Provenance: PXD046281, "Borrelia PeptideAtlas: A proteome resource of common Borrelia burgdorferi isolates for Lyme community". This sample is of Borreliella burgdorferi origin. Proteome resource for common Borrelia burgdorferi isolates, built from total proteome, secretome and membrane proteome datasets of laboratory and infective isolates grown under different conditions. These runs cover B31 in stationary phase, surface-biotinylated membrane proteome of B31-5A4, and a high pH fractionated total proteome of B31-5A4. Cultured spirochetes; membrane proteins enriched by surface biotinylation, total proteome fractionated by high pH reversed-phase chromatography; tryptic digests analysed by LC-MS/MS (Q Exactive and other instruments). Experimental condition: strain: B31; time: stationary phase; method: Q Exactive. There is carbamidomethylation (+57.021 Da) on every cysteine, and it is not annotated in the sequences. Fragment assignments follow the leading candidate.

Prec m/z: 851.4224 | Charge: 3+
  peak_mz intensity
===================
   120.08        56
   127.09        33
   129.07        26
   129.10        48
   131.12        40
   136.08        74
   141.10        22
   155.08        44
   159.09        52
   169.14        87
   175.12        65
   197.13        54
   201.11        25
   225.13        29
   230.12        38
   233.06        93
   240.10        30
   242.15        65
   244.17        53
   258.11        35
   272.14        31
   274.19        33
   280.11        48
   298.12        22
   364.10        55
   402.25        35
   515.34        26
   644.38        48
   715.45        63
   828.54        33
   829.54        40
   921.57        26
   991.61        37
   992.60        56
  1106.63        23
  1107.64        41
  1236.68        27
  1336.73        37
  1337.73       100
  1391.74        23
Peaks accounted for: no ion series assigned
Assignment: no reliable match
Precursor neutral mass: 2551.245 Da